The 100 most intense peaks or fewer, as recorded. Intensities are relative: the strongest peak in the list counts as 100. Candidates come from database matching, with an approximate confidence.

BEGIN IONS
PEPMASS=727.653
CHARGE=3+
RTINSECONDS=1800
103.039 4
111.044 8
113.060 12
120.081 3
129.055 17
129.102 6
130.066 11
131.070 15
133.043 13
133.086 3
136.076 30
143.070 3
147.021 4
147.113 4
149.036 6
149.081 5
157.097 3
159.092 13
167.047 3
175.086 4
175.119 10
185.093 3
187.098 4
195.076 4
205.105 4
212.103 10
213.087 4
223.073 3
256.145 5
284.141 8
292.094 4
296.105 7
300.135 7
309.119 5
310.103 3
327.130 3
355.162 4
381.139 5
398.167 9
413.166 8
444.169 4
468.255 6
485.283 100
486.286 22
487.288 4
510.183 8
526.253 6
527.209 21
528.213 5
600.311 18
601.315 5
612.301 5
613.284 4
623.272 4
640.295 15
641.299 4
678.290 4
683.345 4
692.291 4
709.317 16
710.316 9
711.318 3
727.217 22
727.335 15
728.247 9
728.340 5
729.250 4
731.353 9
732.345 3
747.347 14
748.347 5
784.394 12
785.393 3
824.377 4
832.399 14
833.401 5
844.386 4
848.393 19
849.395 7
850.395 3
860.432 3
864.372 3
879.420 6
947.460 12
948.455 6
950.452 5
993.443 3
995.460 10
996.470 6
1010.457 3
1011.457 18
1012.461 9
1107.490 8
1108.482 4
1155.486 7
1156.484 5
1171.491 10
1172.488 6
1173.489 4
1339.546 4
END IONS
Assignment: NPDAEISPWC(cam)YTM(ox)DPNVR
Assignment confidence: 99%
Alternative assignments: none found
Mods: carbamidomethylation on C10 and oxidation on M13 | Calculated mass: 2179.9303 Da | Intensity explained: 65% | Cleavages seen: 13 of 17 | Observed mass: 2179.937 Da | Stretches of unproven order: N1-P2, S7-P8, P15-V17
Peak assignments: immonium C(cam) (133.04) | immonium Y (136.08) | int. SP-CO (157.10) | immonium W (159.09) | y1+ (175.12) | int. SP (185.09) | b2-NH3+ (195.08) | b2+ (212.10) | int. PD (213.09) | int. PW-CO (256.15) | int. PW (284.14) | b3-H2O+ (309.12) | b3-NH3+ (310.10) | b3+ (327.13) | b4-NH3+ (381.14) | b4+ (398.17) | int. PDAE (413.17) | int. PWC(cam) (444.17) | y4-NH3+ (468.26) | y4+ (485.28) | y4+ isotope (486.29) | y4+ 2nd isotope (487.29) | b5-NH3+ (510.18) | int. PDAEI (526.25) | b5+ (527.21) | b5+ isotope (528.21) | y5+ (600.31) | y5+ isotope (601.32) | a6+ (612.30) | int. PDAEIS (613.28) | b6-NH3+ (623.27) | b6+ (640.30) | b6+ isotope (641.30) | y6-CH4SO+ (683.35) | b7-H2O+ (709.32) | b7-H2O+ isotope (710.32) | b7-H2O+ 2nd isotope (711.32) | y6+ (747.35) | y6+ isotope (748.35) | y7-CH4SO+ (784.39) | y7-CH4SO+ isotope (785.39) | b8+ (824.38) | y7+ (848.39) | y7+ isotope (849.40) | y7+ 2nd isotope (850.40) | y8-CH4SO+ (947.46) | y8-CH4SO+ isotope (948.46) | b9+ (1010.46) | y8+ (1011.46) | y8+ isotope (1012.46) | y9-CH4SO+ (1107.49) | y9+ (1171.49) | y9+ isotope (1172.49) | y9+ 2nd isotope (1173.49) | y10-H2O+ (1339.55)

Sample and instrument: The sample analysed here came from Homo sapiens. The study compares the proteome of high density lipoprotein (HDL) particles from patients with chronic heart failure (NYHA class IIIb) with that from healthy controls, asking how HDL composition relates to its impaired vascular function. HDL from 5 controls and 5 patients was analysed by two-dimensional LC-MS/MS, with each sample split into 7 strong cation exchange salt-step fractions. Sample conditions: material: high density lipoprotein (HDL) particles; clinical group: healthy control; fraction: SCX salt step 50 mM; method: 2D SCX/RP LC-MS/MS, Q Exactive. Digestion enzyme: trypsin. For these spectra the fragmentation method was HCD.